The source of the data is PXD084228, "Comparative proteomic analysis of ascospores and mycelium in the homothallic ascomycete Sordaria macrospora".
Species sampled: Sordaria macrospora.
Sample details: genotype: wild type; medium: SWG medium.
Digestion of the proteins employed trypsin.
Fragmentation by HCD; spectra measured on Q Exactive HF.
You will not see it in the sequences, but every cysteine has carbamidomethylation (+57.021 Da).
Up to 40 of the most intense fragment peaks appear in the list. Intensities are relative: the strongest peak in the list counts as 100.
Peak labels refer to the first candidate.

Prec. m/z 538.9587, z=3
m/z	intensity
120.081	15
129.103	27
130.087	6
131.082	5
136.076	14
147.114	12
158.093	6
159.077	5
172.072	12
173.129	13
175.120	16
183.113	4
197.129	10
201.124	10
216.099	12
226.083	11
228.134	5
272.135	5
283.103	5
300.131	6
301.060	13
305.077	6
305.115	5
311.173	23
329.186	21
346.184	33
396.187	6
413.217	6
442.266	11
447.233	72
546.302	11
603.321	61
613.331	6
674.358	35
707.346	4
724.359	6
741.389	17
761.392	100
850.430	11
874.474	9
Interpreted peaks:
175.12: y1+ +R
346.18: y4+ +GGG
447.23: y5+ +T
546.30: y6+ +V
603.32: y7+ +G
674.36: y8+ +A
761.39: y9+ +S
874.47: y10+ +I
201.12: b2+ +LS
329.19: b3+ +Q
442.27: b4+ +I
613.33: b6+ +GN
741.39: b7+ +Q
158.09: y1-NH3+
272.14: y3-NH3+
183.11: b2-H2O+
311.17: b3-H2O+
724.36: b7-NH3+
173.13: a2+
131.08: int(SA-CO)
159.08: int(SA)
172.07: int(GN)
216.10: int(SQ)
228.13: int(AGV)
300.13: int(GNQ)
413.22: int(QIGN)
Candidate sequences: {"LSQIGNQISAGVTGGGR": "very strong, 99%"}
Molecular formula: C66H115N23O24 | Precursor mass error: +3.5 ppm | Cleavages seen: 12 of 16 | Source protein: acetyl-CoA C-acyltransferase (SMACR_03432, A0A8S8ZM99) | Protein positions: 7-23 | Observed mass: 1613.854 Da | Residues whose order the peaks leave open: L1-S2, G5-N6